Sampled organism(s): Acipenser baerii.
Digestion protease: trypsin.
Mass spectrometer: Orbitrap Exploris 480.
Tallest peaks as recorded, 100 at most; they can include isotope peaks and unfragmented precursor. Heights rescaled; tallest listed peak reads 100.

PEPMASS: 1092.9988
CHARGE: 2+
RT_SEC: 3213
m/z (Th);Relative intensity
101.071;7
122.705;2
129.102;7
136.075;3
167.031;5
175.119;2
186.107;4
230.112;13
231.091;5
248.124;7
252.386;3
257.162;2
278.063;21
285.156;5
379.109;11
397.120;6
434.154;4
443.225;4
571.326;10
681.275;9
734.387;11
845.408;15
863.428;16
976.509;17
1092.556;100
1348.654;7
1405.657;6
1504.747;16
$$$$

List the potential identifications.
#1 KTQNVYELQEDGVQGVC(mmts)QT [almost certain]

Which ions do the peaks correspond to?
[(248.12, "y2 +QT"), (397.12, "y3 +C(mmts)"), (681.28, "y6 +QGV"), (571.33, "b5"), (734.39, "b6 +Y"), (863.43, "b7 +E"), (976.51, "b8 +L"), (1348.65, "b11 +QED"), (1405.66, "b12 +G"), (1504.75, "b13 +V"), (845.41, "b15^2 +QG"), (230.11, "y2-H2O"), (379.11, "y3-H2O"), (278.06, "internal C(mmts)Q"), (285.16, "internal GVQ"), (434.15, "internal QGVC(mmts)"), (443.23, "internal TQNV"), (101.07, "imm. Q"), (136.08, "imm. Y")]

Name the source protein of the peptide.
Guanylate cyclase (EOD39_8564, A0A662YZ26, Acipenser ruthenus), residues 1427 to 1445.